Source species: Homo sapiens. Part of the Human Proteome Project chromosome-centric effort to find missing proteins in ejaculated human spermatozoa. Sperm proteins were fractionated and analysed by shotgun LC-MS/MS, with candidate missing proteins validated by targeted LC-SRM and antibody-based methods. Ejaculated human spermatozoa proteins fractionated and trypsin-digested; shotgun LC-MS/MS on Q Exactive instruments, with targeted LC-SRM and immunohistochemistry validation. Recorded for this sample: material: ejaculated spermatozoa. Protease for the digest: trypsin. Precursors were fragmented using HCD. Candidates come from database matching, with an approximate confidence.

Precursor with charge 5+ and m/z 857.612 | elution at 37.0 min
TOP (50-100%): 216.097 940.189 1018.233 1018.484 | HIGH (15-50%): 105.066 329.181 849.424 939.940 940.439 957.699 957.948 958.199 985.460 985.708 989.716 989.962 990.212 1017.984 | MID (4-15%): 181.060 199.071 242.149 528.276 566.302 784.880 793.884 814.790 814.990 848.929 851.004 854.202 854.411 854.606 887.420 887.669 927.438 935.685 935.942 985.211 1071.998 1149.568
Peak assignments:
- b2, 216.097
- b3, 329.181
- prec-17(5+) 13C, 854.411
- b2-17, 199.071
- prec-17(5+) 13C2, 854.606
- y25(3+), 927.438
- prec-17(5+), 854.202
- b5, 528.276
- y19(2+), 1071.998
Proposed peptide: SQIQAPNPKQEPWHGEN[+0.9840]AKGESGQSTNREQDLLSHEQK, probability 15%; or SQIQAPN[+0.9840]PKQEPWHGENAKGESGQSTNREQDLLSHEQK, probability 15%; or SQIQAPNPKQEPWHGENAKGESGQSTN[+0.9840]REQDLLSHEQK, probability 10%; or SQIQAPNPKQ[+0.9840]EPWHGENAKGESGQSTNREQDLLSHEQK, probability 5%
Neutral mass: 4283.024 Da